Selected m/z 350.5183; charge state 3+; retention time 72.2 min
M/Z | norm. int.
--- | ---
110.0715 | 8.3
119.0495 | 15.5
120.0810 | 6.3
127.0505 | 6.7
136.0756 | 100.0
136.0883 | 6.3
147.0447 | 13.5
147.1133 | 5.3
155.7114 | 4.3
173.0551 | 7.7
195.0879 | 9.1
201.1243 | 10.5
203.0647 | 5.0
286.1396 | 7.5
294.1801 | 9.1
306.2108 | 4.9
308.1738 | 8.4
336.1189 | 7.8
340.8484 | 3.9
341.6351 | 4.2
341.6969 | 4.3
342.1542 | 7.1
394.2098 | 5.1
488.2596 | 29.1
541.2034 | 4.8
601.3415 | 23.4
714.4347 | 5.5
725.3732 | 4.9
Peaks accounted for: immonium H (110.0715), immonium F (120.0810), immonium Y (136.0756), y1 (147.1133), int. GD (173.0551), int. GH (195.0879), int. GDL (286.1396), y2 (294.1801), int. LGH (308.1738), b3 (336.1189), int. GHF (342.1542), y4 (488.2596), y5 (601.3415), y6 (714.4347)
Peptide matches:
- YGDLLGHFK | high
Calculated monoisotopic mass: 1048.5342 Da
Backbone bonds with an ion: 5 of 8
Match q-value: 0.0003
Source protein: Bis(monoacylglycero)phosphate synthase CLN5 (Cln5, Q3UMW8)
Position in protein: 89-97
Species: Mus musculus

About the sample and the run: Sample: Mus musculus. Peptides were generated by digestion with trypsin. The measurements used Orbitrap Exploris 480 as the mass spectrometer and HCD for fragmentation.